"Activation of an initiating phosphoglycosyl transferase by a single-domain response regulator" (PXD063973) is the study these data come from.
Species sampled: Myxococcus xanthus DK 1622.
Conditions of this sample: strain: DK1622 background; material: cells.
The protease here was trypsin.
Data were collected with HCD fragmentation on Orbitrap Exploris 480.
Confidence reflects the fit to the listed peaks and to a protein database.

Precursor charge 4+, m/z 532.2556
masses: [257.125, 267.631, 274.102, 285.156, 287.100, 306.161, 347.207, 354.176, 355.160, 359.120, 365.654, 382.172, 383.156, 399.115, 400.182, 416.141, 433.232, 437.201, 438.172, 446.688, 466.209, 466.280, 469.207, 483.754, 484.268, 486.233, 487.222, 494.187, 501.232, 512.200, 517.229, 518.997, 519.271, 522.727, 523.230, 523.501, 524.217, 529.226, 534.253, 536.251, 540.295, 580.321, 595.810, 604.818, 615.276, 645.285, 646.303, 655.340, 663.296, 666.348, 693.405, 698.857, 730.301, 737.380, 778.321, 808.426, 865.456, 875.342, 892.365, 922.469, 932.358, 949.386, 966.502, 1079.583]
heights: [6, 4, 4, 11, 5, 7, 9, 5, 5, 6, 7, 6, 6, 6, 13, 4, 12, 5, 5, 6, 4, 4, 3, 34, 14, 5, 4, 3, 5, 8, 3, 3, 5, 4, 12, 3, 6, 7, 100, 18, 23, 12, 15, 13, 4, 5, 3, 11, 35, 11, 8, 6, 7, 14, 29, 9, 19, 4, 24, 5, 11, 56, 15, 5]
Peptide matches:
- DEKNQDSTELTGDINYRK, probability 99%
Calculated mass: 2124.9924 Da | Precursor error: +0.4 ppm | Source protein: PrkA protein (prkA, Q1D060) | Protein positions: 256-273 | Neutral mass: 2124.993 Da
Labelled peaks:
- 483.75: y8^2+
- 540.30: y9^2+
- 865.46: y7
- 595.81: y10-18^2+
- 966.50: y8
- 604.82: y10^2+
- 433.23: y7^2+
- 580.32: y4
- 655.34: y11^2+
- 347.21: y5^2+
- 808.43: y6
- 693.41: y5
- 730.30: b6
- 365.65: b6^2+
- 698.86: y12^2+
- 524.22: b9^2+
- 486.23: int(KNQD)
- 355.16: b3-18
- 1079.58: y9
- 466.28: y3
- 274.10: int(TGD)
- 615.28: b5
- 469.21: b4-18
Probably mixed in: LGNDEPMMR (2+, m/z 531.74): b3 285.16, y2 306.16, b4 400.18, y3 437.20, b5 529.23, y4 534.25, y5 663.30, y6 778.32, y7 892.37, y8 949.39